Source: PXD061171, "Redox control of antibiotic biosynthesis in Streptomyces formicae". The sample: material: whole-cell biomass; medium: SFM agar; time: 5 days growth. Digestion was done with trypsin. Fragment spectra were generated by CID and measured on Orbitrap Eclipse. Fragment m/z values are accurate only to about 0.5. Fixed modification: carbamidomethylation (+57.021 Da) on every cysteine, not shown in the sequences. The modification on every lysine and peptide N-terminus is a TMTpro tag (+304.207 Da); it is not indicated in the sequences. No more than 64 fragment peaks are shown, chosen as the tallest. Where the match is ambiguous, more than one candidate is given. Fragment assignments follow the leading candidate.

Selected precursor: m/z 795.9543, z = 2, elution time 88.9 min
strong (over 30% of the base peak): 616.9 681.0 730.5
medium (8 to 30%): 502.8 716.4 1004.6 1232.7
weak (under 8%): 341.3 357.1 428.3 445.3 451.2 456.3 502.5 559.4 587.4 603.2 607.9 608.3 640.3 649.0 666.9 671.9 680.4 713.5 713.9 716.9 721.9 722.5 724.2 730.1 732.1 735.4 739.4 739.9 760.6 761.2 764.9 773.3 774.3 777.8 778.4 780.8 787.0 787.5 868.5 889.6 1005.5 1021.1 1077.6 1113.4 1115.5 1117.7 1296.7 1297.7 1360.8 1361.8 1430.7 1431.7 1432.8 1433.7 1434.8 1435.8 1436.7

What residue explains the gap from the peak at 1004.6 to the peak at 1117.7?
Gap: 113.1 | Match: leucine or isoleucine (L/I) | Residue mass: 113.1

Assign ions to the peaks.
760.6  b4
889.6  b5 +E
445.3  b5 2+
1004.6  b6 +D
502.8  b6 2+
1117.7  b7 +L
559.4  b7 2+
1232.7  b8 +D
616.9  b8 2+
1360.8  b9 +Q
681.0  b9 2+
730.5  b10 2+ +V
787.0  p-H2O 2+
1005.5  b6 isotope
1361.8  b9 isotope

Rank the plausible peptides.
RVSLEDLDQVL
Conf.: very high, 99%
Other contenders: none close

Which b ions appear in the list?
b4, b5, b6, b7, b8, b9 and b10.

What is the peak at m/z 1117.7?
m/z: 1117.7 | Ion: b7 | Description: the first 7 residues (RVSLEDL), charge 1+